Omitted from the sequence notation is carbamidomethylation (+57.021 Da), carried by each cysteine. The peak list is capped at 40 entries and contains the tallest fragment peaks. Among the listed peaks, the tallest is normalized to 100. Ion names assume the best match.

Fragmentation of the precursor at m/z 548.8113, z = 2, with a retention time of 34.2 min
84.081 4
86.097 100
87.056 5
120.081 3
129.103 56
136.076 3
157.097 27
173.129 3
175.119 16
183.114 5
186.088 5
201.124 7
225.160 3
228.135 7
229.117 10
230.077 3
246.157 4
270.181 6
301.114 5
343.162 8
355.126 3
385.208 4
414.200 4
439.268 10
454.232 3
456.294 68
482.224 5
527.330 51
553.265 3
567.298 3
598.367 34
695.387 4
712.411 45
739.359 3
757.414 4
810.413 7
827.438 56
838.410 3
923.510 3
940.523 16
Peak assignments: [(175.119, "y1 +R"), (246.157, "y2 +A"), (456.294, "y4 +PL"), (527.330, "y5 +A"), (598.367, "y6 +A"), (712.411, "y7 +N"), (827.438, "y8 +D"), (940.523, "y9 +L"), (157.097, "b2 +GV"), (270.181, "b3 +L"), (385.208, "b4 +D"), (439.268, "y4-NH3"), (695.387, "y7-NH3"), (810.413, "y8-NH3"), (482.224, "b5-NH3"), (553.265, "b6-NH3"), (129.103, "a2"), (186.088, "internal-NA"), (201.124, "internal-LD-CO"), (229.117, "internal-LD"), (230.077, "internal-DN"), (301.114, "internal-DNA"), (343.162, "internal-LDN"), (414.200, "internal-LDNA"), (86.097, "L/I immonium"), (87.056, "N immonium")]
Best candidate: GVLDNAAPLAR
Certainty: secure
Calculated mass: 1095.6037 Da
Matched intensity: 92%
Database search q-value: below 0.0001
Order taken from the database: G1-V2, P8-L9

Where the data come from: Sample species: Burkholderia sp. H5.7(2011). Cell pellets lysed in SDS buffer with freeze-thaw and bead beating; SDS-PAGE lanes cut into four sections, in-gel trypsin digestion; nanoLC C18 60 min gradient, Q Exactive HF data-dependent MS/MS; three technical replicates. Protease for the digest: trypsin.